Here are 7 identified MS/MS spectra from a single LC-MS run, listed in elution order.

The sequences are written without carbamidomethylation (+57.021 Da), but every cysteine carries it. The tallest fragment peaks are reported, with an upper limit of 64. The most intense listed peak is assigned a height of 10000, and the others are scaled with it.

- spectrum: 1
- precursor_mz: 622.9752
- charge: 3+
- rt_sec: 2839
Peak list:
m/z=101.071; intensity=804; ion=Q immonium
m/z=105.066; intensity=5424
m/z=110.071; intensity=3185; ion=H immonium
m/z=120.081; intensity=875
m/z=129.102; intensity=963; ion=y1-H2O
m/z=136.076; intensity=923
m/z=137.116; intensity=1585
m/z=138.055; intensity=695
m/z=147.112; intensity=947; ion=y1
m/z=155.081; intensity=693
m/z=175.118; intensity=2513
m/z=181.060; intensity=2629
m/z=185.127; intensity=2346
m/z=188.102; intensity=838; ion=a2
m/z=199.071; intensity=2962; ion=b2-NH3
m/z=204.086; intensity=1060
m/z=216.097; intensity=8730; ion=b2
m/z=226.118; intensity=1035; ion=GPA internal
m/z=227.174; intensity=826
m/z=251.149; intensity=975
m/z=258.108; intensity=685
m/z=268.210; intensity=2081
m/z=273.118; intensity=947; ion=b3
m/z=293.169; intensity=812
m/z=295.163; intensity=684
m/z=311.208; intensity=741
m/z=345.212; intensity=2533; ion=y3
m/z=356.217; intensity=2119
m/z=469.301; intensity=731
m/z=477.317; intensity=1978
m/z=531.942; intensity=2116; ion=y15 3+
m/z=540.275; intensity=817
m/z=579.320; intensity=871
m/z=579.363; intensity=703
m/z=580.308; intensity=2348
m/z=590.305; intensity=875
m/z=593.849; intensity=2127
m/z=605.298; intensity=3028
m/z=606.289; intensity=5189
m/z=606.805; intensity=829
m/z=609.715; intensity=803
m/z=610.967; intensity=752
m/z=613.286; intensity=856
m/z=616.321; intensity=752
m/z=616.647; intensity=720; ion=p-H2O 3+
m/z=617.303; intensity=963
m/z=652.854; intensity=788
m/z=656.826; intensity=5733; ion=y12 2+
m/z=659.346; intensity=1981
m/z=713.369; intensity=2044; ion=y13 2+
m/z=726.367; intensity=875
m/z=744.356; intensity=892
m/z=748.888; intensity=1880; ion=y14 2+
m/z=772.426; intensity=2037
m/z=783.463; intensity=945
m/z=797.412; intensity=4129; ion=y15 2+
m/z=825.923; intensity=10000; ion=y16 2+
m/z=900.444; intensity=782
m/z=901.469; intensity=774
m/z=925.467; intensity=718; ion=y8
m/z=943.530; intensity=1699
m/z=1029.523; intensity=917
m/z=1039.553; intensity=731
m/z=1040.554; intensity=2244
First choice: SQGPALTASQSVHEQPTK as its M+1 isotope
Confidence: 90%
Source protein: TRAF2 and NCK-interacting protein kinase (TNIK, Q9UKE5)
Measured neutral mass: 1865.904 Da (M+1 peak)

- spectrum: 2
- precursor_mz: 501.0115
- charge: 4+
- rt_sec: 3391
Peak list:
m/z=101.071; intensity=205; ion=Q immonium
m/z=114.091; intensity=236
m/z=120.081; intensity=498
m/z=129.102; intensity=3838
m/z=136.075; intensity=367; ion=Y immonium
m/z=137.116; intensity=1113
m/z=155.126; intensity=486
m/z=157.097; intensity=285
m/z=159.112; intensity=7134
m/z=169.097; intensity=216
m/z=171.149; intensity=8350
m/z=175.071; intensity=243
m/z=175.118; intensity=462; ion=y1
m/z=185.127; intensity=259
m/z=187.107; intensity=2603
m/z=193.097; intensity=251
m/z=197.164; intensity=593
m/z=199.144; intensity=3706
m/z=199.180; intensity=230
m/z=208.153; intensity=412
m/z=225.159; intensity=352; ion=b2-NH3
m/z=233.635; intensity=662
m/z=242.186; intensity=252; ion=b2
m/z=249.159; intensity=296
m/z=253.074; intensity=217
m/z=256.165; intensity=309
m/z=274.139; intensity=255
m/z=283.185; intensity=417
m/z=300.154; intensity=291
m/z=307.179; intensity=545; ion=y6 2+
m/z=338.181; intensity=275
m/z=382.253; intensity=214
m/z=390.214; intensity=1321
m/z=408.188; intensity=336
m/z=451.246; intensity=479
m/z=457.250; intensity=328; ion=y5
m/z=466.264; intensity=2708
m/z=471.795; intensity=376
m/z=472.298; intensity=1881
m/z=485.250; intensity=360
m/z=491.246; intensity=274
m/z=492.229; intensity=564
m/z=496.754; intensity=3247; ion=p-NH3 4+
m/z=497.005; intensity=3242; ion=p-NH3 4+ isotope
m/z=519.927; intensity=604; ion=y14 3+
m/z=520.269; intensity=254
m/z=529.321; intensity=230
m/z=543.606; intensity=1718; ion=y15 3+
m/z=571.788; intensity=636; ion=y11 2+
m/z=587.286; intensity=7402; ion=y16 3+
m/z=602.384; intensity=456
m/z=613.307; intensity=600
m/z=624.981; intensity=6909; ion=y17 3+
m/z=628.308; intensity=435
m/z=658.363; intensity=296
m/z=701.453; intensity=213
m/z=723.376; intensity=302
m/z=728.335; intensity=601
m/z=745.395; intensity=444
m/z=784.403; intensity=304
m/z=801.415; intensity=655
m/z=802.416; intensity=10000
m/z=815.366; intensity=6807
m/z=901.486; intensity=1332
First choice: KLMAMQRPGPYDRPGAGR
Confidence: 90%
Measured neutral mass: 2000.017 Da

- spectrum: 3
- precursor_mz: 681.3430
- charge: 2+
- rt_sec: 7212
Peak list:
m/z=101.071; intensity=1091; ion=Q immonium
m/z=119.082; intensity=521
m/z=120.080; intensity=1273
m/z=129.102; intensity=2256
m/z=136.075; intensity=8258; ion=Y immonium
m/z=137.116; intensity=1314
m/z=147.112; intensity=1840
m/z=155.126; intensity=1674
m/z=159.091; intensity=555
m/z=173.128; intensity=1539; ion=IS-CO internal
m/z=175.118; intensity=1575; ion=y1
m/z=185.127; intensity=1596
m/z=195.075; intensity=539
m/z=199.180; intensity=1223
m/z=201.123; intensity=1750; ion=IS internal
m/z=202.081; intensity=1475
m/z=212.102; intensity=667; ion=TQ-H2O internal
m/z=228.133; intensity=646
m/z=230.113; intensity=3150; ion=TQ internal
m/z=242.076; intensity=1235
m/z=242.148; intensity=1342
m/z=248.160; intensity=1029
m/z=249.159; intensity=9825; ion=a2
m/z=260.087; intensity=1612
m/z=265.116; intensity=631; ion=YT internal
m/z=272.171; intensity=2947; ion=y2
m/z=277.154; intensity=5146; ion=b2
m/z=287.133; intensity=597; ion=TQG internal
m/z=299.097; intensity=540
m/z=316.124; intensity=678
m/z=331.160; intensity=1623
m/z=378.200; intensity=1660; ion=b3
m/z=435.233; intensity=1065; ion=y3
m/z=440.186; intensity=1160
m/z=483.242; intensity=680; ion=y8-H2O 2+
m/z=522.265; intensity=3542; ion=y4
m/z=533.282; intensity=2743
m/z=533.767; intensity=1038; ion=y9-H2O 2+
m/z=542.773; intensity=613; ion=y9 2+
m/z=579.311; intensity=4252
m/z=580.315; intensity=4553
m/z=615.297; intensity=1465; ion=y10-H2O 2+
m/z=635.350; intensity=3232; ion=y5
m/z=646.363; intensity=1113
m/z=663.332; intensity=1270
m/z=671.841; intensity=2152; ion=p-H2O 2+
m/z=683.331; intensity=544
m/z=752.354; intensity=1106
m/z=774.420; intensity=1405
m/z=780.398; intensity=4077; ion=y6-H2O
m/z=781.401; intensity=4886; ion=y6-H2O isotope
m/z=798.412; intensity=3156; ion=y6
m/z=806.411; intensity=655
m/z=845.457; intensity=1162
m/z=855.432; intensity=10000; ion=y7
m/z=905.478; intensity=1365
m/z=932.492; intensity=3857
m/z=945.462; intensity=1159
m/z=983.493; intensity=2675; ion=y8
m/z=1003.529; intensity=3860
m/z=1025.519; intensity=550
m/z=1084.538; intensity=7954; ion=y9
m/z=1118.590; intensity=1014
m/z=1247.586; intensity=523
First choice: LYTQGYISYPR as its M+1 isotope
Confidence: 90%
Measured neutral mass: 1360.671 Da (M+1 peak)

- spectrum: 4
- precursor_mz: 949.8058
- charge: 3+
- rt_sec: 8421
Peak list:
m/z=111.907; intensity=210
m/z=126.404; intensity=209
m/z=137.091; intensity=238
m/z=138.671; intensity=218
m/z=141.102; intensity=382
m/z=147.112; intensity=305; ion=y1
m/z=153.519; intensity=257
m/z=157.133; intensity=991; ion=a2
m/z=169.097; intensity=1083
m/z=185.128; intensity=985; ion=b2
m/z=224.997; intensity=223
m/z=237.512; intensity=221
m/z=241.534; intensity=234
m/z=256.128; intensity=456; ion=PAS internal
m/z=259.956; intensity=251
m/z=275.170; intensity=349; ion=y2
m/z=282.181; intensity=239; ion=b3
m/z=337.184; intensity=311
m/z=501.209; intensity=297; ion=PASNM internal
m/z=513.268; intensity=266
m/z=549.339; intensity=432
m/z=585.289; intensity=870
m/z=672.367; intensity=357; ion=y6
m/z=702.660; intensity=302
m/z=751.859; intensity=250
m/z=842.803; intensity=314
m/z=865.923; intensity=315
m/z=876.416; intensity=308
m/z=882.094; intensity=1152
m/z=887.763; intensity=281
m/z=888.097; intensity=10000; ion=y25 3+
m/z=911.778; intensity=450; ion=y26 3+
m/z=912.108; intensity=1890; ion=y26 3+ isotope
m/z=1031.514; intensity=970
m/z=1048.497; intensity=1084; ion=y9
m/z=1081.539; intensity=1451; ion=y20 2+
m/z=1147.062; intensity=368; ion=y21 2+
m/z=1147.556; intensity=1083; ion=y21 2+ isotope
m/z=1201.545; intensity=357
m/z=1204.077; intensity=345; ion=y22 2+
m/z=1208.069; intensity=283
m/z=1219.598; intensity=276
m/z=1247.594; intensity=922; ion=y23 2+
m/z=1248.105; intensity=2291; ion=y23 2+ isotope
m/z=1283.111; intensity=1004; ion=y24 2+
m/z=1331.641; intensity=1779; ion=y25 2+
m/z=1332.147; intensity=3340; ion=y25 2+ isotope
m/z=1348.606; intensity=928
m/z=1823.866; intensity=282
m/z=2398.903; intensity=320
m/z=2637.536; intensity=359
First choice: LAPASNMTSQRPVSSTGINFDNPSVQK as its M+1 isotope
Confidence: 90%
Source protein: Nuclear receptor coactivator 5 (NCOA5, Q9HCD5)
Measured neutral mass: 2846.396 Da (M+1 peak)

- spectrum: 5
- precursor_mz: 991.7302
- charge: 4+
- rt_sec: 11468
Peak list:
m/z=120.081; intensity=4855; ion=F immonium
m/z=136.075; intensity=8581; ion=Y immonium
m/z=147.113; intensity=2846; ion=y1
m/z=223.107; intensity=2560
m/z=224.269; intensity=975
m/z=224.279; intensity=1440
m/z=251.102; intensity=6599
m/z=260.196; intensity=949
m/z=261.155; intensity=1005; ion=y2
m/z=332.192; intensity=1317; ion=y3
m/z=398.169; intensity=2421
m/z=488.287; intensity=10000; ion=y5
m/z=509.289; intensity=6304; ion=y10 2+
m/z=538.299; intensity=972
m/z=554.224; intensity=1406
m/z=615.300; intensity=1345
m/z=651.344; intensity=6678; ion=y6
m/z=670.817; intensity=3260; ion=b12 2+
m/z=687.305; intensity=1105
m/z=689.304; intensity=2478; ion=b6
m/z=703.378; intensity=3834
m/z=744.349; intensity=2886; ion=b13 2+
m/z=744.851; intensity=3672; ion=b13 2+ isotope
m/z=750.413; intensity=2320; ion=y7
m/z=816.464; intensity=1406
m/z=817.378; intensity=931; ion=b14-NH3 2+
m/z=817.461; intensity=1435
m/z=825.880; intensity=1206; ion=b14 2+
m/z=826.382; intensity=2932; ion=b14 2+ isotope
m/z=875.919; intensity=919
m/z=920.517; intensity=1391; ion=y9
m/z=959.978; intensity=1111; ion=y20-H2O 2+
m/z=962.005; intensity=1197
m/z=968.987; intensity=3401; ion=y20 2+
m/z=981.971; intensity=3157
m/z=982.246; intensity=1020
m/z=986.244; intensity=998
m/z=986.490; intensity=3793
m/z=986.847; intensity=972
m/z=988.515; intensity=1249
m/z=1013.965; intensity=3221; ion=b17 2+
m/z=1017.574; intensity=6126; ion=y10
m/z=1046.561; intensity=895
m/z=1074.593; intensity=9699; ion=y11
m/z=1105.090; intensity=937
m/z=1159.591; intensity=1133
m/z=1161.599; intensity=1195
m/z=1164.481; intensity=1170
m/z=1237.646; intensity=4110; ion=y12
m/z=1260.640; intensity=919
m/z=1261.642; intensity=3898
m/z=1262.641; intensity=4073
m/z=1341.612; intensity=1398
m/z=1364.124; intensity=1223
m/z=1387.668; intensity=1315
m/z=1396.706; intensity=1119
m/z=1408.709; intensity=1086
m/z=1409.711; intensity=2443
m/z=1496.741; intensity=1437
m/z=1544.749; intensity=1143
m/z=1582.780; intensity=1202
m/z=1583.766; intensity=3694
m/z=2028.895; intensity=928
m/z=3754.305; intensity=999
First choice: YMGSHIPESPLQFYVNYPNSGSVSAYGPGLVYGVANK as its M+1 isotope
Confidence: 90%
Source protein: Filamin-B (FLNB, O75369)
Measured neutral mass: 3962.892 Da (M+1 peak)

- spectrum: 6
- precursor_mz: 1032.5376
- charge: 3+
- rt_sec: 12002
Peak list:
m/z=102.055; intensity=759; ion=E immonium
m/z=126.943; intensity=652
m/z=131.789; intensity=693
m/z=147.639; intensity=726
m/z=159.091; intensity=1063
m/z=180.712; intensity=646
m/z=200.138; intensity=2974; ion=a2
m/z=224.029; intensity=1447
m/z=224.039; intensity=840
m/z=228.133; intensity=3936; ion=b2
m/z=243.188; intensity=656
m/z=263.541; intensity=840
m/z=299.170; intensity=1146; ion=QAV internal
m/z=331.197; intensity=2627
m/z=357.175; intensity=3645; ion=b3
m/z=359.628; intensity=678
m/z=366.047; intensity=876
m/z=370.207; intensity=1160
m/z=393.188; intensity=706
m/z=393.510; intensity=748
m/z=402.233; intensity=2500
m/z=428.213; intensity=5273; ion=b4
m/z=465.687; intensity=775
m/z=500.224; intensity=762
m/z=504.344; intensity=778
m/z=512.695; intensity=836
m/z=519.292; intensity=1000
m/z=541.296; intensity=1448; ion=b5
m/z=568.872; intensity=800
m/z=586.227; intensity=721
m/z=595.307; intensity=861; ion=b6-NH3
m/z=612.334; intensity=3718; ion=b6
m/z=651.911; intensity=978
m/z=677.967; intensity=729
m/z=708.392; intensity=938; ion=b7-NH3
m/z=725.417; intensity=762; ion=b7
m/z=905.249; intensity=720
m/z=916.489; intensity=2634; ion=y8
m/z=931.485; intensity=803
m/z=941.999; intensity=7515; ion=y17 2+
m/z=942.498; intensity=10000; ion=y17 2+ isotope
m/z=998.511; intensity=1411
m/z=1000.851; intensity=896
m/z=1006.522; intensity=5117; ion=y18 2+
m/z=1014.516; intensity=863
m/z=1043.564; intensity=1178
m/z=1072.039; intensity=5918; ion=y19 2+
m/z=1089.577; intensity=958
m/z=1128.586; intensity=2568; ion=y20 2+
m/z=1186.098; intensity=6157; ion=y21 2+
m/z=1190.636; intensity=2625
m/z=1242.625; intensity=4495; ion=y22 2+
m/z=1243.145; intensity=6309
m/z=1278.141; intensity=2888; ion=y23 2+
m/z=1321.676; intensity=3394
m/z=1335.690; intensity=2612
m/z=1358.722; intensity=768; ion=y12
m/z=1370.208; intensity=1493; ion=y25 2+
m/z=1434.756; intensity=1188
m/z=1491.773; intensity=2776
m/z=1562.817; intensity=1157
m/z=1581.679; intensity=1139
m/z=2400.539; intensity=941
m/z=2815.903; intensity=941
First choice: NLEALALDLMEPEQAVDLTLPKVEAMNK
Confidence: 90%
Source protein: X-ray repair cross-complementing protein 6 (XRCC6, P12956)
Measured neutral mass: 3094.591 Da

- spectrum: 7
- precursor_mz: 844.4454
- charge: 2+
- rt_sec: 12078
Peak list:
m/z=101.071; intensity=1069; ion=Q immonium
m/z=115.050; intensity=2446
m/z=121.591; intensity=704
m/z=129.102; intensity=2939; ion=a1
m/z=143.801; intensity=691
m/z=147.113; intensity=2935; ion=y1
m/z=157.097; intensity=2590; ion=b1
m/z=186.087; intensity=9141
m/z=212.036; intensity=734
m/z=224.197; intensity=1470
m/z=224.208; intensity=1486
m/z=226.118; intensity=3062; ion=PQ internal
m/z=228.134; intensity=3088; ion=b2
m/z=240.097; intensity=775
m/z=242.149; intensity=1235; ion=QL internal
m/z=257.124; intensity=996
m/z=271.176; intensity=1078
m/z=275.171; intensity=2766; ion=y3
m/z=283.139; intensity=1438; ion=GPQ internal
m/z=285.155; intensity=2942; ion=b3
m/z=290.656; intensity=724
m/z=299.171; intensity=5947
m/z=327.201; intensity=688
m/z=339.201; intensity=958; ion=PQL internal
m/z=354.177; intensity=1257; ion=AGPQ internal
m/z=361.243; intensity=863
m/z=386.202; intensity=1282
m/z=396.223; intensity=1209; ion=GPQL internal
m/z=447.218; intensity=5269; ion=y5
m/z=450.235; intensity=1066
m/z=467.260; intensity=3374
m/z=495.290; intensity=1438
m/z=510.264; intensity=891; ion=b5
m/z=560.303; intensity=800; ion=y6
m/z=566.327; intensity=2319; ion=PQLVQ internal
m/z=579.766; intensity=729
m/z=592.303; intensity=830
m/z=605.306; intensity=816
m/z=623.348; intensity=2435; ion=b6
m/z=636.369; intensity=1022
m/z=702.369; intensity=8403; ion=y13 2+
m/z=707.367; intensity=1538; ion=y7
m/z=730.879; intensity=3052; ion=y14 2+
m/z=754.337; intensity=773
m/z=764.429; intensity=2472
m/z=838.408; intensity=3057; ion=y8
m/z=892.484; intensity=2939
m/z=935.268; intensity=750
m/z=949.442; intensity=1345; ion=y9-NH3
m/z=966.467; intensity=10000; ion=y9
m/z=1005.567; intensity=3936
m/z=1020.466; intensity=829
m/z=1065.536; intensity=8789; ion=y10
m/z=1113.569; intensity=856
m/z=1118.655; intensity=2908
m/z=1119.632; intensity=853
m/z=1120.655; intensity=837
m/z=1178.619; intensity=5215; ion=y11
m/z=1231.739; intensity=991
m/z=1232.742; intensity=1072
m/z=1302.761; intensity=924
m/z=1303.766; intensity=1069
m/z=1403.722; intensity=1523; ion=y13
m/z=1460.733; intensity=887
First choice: (carb)-LAGPQLVQMFIGDGAK
Confidence: 99%
Source protein: 26S proteasome regulatory subunit 6A (PSMC3, P17980)
Measured neutral mass: 1686.876 Da

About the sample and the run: In terms of species, the sample is from Homo sapiens. Proteolytic enzyme: trypsin. Ions fragmented via HCD.